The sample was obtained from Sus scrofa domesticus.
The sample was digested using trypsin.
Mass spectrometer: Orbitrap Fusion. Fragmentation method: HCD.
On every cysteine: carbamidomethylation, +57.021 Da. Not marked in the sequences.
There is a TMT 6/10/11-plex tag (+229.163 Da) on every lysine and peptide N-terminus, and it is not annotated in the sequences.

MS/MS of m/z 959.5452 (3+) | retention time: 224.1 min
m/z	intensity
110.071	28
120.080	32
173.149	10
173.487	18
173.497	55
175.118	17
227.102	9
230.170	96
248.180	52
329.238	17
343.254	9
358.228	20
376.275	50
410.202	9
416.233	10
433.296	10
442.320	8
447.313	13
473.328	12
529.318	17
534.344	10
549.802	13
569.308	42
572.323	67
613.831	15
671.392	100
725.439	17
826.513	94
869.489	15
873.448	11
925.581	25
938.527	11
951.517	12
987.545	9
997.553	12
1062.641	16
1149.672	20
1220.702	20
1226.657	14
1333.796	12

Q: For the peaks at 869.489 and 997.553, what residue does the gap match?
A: The gap comes to 128.064. The residue that fits is glutamine (Q), residue mass 128.059.

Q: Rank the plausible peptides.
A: QVDVPTQTGAFGILASHVPTLQVLR (0.99)

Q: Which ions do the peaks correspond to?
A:
m/z 110.07: Imm-H
m/z 120.08: Imm-F
m/z 175.12: y1
m/z 230.17: cleaved tag
m/z 358.23: b1
m/z 572.32: b3
m/z 671.39: b4
m/z 826.51: y7
m/z 869.49: b6
m/z 925.58: y8
m/z 997.55: b7
m/z 1062.64: y9
m/z 1149.67: y10
m/z 1220.70: y11
m/z 1226.66: b10
m/z 1333.80: y12